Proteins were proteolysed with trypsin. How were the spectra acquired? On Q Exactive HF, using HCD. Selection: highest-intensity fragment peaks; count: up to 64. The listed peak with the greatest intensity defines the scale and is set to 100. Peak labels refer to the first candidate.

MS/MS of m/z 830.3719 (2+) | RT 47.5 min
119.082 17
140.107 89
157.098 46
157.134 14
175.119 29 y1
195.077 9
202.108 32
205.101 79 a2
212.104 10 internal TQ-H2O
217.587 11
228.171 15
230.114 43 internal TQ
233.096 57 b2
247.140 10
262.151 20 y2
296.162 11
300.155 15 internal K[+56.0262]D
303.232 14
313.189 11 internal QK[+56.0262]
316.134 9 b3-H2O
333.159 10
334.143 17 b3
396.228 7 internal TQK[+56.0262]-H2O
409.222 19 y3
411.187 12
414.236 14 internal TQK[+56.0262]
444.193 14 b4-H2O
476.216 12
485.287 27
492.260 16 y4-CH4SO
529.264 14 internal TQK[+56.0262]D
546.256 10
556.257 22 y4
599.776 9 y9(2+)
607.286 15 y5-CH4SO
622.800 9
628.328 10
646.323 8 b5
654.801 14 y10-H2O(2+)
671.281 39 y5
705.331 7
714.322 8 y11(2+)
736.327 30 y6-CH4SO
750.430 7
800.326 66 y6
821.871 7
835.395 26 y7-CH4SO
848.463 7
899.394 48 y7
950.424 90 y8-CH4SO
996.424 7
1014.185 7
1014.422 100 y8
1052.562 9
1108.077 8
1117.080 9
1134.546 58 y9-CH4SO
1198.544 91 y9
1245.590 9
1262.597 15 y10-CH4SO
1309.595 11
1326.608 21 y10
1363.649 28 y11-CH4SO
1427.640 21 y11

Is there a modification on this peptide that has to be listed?
Yes, this peptide carries propionylation on K5 and oxidation on M10.

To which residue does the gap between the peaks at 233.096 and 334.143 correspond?
Observed 101.047, residue mass 101.048, matched to threonine (T).

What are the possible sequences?
TMTQK[+56.0262]DVEDM[+15.9949]FSR [90%]